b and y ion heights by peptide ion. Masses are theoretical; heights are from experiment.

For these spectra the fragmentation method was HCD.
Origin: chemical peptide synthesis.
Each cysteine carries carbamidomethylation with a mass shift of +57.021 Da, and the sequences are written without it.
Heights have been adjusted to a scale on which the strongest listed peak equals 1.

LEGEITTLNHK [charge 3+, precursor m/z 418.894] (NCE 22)
147.113, 0.037 y1
243.134, 0.280 b2
256.153, 0.016 y4^2+
284.172, 0.035 y2
300.155, 0.063 b3
306.677, 0.045 y5^2+
357.201, 0.068 y6^2+
398.215, 0.100 y3
413.743, 0.158 y7^2+
429.198, 0.090 b4
478.264, 0.031 y8^2+
506.775, 1.000 y9^2+
511.299, 0.113 y4
542.282, 0.039 b5
554.785, 0.007 b10^2+
571.296, 0.538 y10^2+
612.346, 0.208 y5
643.330, 0.005 b6
713.394, 0.209 y6
744.377, 0.005 b7
826.478, 0.053 y7
955.521, 0.004 y8

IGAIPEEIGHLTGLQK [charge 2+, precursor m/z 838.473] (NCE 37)
147.113, 0.079 y1
171.113, 0.608 b2
242.150, 1.000 b3
275.171, 0.050 y2
355.234, 0.010 b4
388.255, 0.010 y3
445.277, 0.067 y4
483.790, 0.013 y9^2+
546.325, 0.152 y5
612.833, 0.010 y11^2+
659.409, 0.140 y6
661.359, 0.167 y12^2+
796.468, 0.096 y7
853.489, 0.198 y8
966.573, 0.097 y9
1095.616, 0.081 y10
1224.658, 0.054 y11
1321.711, 0.440 y12

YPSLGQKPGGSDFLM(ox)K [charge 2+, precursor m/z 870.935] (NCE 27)
147.113, 0.099 y1
261.123, 0.164 b2
294.148, 0.416 y2
348.155, 0.179 b3
407.232, 0.125 y3
461.239, 0.124 b4
518.261, 0.063 b5
548.279, 0.009 y10^2+
554.301, 0.230 y4
594.288, 0.020 b12^2+
612.308, 0.011 y11^2+
640.819, 0.041 y12^2+
646.320, 0.279 b6
667.822, 0.065 b13^2+
669.328, 0.023 y5
697.361, 0.093 y13^2+
724.364, 0.083 b14^2+
740.877, 0.207 y14^2+
774.414, 0.690 b7
789.403, 0.477 y15^2+
797.882, 0.119 b15^2+
813.381, 0.034 y7
870.403, 0.220 y8
928.489, 0.021 b9
967.455, 1.000 y9
985.510, 0.020 b10
1072.542, 0.022 b11
1095.550, 0.162 y10
1187.569, 0.203 b12
1223.609, 0.051 y11
1280.630, 0.235 y12
1334.638, 0.087 b13
1393.714, 0.027 y13
1447.722, 0.201 b14
1480.746, 0.113 y14
1577.799, 0.018 y15
1594.757, 0.032 b15

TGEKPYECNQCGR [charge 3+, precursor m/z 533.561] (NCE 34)
159.076, 0.547 b2
175.119, 0.251 y1
232.140, 0.534 y2
288.119, 0.192 b3
392.171, 1.000 y3
403.190, 0.210 b7^2+
416.214, 0.202 b4
483.205, 0.165 b8^2+
520.230, 0.655 y4
592.235, 0.452 y9^2+
634.273, 0.994 y5
656.282, 0.286 y10^2+
676.330, 0.459 b6
749.314, 0.396 y12^2+
794.303, 0.601 y6
805.373, 0.513 b7
1183.462, 0.379 y9

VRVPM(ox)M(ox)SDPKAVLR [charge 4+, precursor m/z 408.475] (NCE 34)
175.119, 0.198 y1
178.126, 0.009 b3^2+
226.653, 0.081 b4^2+
256.177, 0.303 b2
288.203, 0.090 y2
293.705, 0.106 y5^2+
300.170, 0.155 b5^2+
342.232, 0.865 y6^2+
355.245, 0.459 b3
373.688, 0.024 b6^2+
387.271, 0.146 y3
399.745, 0.015 y7^2+
417.204, 0.009 b7^2+
443.261, 0.015 y8^2+
452.298, 0.016 b4
458.309, 1.000 y4
511.274, 0.010 y13^3+
516.779, 0.023 y9^2+
586.404, 0.459 y5
599.333, 0.167 b5
683.456, 0.086 y6
746.369, 0.006 b6
798.483, 0.008 y7